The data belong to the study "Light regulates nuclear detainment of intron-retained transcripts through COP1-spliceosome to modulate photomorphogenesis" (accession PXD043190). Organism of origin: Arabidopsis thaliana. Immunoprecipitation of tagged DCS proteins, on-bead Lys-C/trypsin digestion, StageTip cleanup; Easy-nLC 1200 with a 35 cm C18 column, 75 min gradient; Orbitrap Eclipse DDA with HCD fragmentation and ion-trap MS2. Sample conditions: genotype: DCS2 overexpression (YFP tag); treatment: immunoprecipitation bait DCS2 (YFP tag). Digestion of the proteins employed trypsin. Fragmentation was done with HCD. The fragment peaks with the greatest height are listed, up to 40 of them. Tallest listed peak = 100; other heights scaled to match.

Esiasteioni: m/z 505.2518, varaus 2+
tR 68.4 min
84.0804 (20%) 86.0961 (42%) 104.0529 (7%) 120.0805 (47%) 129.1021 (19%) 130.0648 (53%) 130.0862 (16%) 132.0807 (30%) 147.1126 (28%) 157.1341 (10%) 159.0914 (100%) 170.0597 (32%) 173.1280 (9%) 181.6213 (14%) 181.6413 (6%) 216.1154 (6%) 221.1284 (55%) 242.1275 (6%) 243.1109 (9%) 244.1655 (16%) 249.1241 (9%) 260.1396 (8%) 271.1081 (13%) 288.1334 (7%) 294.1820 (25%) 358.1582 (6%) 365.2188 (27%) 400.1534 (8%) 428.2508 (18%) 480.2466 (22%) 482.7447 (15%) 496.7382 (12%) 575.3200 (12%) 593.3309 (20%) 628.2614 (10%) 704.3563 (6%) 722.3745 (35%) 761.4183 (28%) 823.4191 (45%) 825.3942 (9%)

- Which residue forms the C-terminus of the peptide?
  Lysine, symbol K.

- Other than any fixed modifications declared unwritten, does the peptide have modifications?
  None to report.

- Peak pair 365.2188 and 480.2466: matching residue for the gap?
  Observed difference: 115.0278. Matching residue: aspartate (D). Residue mass: 115.0269.

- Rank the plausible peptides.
  - WTEIDAFK: 0.99

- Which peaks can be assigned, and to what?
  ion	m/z
imm(K-NH3)	84.0804
imm(L/I)	86.0961
imm(F)	120.0805
y1-H2O	129.1021
y1-NH3	130.0862
y1	147.1126
imm(W)	159.0914
a2	260.1396
b2	288.1334
y2	294.1820
y3	365.2188
y4	480.2466
precursor-NH3++	496.7382
y5-H2O	575.3200
y5	593.3309
y6-H2O	704.3563
y6	722.3745
y7	823.4191